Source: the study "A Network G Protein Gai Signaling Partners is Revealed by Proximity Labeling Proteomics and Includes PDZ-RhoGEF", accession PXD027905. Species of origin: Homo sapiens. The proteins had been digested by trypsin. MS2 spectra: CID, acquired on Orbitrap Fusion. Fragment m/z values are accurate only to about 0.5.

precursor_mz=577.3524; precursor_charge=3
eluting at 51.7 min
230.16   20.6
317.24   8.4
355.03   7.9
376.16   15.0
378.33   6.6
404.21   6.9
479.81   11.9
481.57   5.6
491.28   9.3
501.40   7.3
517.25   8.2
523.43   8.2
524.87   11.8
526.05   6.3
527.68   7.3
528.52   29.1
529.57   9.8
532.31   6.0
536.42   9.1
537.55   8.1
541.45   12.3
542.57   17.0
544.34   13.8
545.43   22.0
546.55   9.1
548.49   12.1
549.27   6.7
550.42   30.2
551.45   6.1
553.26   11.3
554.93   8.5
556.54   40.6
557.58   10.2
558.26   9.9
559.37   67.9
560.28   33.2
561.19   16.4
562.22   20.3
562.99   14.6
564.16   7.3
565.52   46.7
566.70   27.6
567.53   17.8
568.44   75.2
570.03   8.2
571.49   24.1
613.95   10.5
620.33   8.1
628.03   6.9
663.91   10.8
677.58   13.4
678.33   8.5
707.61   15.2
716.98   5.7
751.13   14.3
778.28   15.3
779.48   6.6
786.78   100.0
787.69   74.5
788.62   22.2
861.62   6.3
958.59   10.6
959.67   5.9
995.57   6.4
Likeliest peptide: (+229.16)-SSSSPPPK(+229.16)QK(+229.16) [0.99]
Formula: C68[13C]12H135N16[15N]3O22
Precursor mass error: +0.6 ppm
Bonds covered: 7 of 9
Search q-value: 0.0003
Species: Homo sapiens
Precursor neutral mass: 1729.035 Da
Order not shown by the fragments: S4-P5, Q9-K10
Fragment ions:
* 528.52 = y5++
* 571.49 = p-H2O+++
* 707.61 = y9++
* 376.16 = y1 or a2
* 479.81 = y4++
* 663.91 = y8++
* 958.59 = y4
* 613.95 = b8++
* 491.28 = b3
* 317.24 = b1
* 620.33 = y7++
* 404.21 = b2
* 861.62 = y3
* 959.67 = y4 iso1